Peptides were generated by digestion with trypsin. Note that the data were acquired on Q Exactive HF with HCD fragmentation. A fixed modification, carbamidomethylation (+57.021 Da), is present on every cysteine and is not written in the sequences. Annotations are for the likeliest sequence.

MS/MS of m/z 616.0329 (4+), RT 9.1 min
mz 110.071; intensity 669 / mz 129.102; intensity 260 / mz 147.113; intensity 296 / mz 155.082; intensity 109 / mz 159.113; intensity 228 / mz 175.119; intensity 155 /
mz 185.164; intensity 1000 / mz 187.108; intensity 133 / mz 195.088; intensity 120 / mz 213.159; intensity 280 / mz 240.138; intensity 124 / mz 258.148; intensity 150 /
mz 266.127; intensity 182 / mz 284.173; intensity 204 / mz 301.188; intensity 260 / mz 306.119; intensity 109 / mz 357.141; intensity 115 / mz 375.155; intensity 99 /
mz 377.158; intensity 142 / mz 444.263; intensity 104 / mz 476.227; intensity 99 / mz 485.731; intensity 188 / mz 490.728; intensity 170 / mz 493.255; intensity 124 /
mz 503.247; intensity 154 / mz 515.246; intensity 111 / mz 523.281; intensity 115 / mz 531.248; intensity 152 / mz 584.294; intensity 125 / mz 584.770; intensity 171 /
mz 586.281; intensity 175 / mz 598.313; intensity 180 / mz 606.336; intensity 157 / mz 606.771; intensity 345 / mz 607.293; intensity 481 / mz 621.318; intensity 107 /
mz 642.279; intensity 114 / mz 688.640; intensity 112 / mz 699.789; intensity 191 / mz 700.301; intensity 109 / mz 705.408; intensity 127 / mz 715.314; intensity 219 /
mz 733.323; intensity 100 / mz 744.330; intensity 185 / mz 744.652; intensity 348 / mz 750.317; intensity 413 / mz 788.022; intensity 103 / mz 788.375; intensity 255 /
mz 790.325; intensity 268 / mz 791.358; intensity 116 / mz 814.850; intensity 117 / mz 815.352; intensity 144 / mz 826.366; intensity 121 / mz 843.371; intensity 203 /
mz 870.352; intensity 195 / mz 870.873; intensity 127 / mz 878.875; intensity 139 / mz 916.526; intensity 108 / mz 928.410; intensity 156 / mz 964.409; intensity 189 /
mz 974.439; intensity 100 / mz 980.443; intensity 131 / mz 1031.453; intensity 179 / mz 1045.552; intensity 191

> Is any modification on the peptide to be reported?
The answer is no.

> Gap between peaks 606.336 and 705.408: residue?
Subtraction gives 99.072, which matches the residue mass of valine (V) (99.068).

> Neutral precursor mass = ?
2460.102 Da, from (m/z − 1.00728) × 4.

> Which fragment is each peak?
110.07: Imm-H, 129.10: y1-H2O, 147.11: y1, 185.16: a2, 195.09: int GH, 213.16: b2, 266.13: int HQ, 284.17: y2, 490.73: y8++, 515.25: y4, 523.28: b10-H2O++, 584.77: y10++, 586.28: y5, 606.34: b6, 642.28: y11++, 688.64: y18+++, 699.79: y12++, 705.41: b7, 715.31: y6, 750.32: y13++, 788.02: y21+++, 814.85: y14++, 815.35: y14++ isotope, 826.37: y7-NH3, 843.37: y7, 870.35: y15-NH3++, 878.88: y15++, 928.41: y16++, 980.44: y8, 1045.55: b10-H2O

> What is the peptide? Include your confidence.
- VLQGHAVQETDDTSHQEAACHK, 99%